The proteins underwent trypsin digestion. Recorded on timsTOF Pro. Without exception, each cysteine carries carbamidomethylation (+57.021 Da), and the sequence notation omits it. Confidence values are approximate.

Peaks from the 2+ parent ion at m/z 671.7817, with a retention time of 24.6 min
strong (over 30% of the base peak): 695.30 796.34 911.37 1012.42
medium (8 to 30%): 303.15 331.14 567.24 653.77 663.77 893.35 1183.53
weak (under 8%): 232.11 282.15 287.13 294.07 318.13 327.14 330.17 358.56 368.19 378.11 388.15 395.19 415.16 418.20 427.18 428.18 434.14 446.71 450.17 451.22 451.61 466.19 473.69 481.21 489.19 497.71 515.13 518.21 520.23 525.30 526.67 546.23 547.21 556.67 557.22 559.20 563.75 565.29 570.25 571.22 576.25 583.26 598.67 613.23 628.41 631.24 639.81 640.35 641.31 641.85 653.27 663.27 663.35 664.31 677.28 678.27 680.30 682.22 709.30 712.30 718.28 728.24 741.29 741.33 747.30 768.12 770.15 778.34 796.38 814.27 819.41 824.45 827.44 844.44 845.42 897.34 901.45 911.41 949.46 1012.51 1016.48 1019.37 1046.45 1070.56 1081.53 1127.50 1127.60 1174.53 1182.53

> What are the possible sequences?
CGLTDTQTCMR
Certainty: secure, 99%
Alternatives: nothing close

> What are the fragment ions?
y8	1012.42
y7	911.37
y6	796.34
y5	695.30
y4	567.24
b3	331.14
y7-18	893.35
a3	303.15
y8-18^2	497.71
y3	466.19
y10	1182.53
y10-17^2	583.26
y5-17	678.27
b5	547.21
int. TDT	318.13
y6-18	778.34
parent-17^2	663.27
y5-18	677.28

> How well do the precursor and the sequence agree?
The calculated value is m/z 671.7810, and the resulting error is +1.0 ppm.